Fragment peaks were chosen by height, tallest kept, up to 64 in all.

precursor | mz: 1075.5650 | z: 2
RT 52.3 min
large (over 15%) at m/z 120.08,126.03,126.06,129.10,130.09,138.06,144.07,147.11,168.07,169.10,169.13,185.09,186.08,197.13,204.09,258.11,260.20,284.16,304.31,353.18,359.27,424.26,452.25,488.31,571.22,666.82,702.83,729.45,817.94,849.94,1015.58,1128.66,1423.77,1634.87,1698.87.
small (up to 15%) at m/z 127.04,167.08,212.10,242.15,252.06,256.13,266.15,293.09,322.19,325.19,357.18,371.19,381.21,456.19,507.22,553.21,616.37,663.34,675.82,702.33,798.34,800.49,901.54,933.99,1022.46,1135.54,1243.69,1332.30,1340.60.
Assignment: VPSPAPGGPM[Oxidation]DINTALQEVLK
ID confidence: possible, 50%
Could also be: VPSPAP[Oxidation]GGPMDINTALQEVLK, unlikely, 30%; VPSPAPGGP[Oxidation]MDINTALQEVLK, unlikely, 15%
Source protein: 40S ribosomal protein S12 (A0A913WST4) | Position in protein: 9-29 | Species: Exaiptasia diaphana | Neutral mass: 2149.115 Da
Fragment assignments under the best match: 129.10 y1-H2O; 130.09 y1-NH3; 147.11 y1; 169.13 a2; 197.13 b2; 212.10 int. PGG; 256.13 int. SPA; 260.20 y2; 266.15 b3-H2O; 284.16 b3; 353.18 int. PSPA; 357.18 int. QEV; 359.27 y3; 371.19 int. LQE; 381.21 b4; 424.26 a5; 452.25 b5; 456.19 int. PGGPM[Oxidation]; 488.31 y4; 571.22 int. PGGPM[Oxidation]D; 616.37 y5; 663.34 b8; 729.45 y6; 800.49 y7; 817.94 y16-CH4SO++; 849.94 y16++; 901.54 y8; 933.99 y18++; 1015.58 y9; 1022.46 b11; 1128.66 y10; 1135.54 b12; 1243.69 y11; 1423.77 y13-CH4SO; 1634.87 y16-CH4SO; 1698.87 y16

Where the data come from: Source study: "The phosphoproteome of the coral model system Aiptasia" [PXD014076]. The sample was sourced from Exaiptasia diaphana. The sample: material: whole anemones; extract: TiO2 phosphopeptide enrichment after high pH fractionation. Proteins were cut into peptides with trypsin. Fragmentation mode: HCD.